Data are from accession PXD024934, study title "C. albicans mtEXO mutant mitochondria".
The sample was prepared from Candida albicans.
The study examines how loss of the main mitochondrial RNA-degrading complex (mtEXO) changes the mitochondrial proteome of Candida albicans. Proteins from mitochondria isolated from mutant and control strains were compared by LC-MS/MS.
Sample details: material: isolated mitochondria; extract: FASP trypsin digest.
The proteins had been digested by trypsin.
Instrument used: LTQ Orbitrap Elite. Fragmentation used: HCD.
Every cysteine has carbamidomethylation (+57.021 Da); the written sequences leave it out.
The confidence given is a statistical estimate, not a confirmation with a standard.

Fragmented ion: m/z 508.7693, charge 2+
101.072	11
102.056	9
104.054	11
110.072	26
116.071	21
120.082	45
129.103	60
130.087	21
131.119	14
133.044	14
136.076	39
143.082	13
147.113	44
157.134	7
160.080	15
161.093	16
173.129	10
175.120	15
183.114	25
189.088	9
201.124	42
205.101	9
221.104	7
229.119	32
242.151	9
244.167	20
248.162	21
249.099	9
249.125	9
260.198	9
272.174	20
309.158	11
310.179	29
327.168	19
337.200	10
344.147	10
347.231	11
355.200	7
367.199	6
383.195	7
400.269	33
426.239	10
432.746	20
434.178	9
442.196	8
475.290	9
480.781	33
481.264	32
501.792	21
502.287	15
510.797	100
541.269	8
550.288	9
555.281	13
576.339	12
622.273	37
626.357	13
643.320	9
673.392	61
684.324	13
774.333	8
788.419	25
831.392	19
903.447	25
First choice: LDDPTQVTK, probability 0.99
Molecular formula: C43H73N11O17
Error: +5.4 ppm
Explained intensity: 35%
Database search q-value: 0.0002
Protein's organism: Candida albicans
Residues whose order the peaks leave open: none
Identified fragments: 673.392 -> y(6); 129.103 -> y(1)-H2O; 147.113 -> y(1); 201.124 -> a(2); 229.119 -> b(2); 903.447 -> y(8); 788.419 -> y(7); 130.087 -> y(1)-NH3; 248.162 -> y(2); 327.168 -> int(PTQ); 576.339 -> y(5); 347.231 -> y(3); 101.072 -> Q immonium; 309.158 -> int(PTQ-H2O); 337.200 -> y(6)++; 344.147 -> b(3); 426.239 -> int(PTQV); 475.290 -> y(4); 442.196 -> int(DPTQ)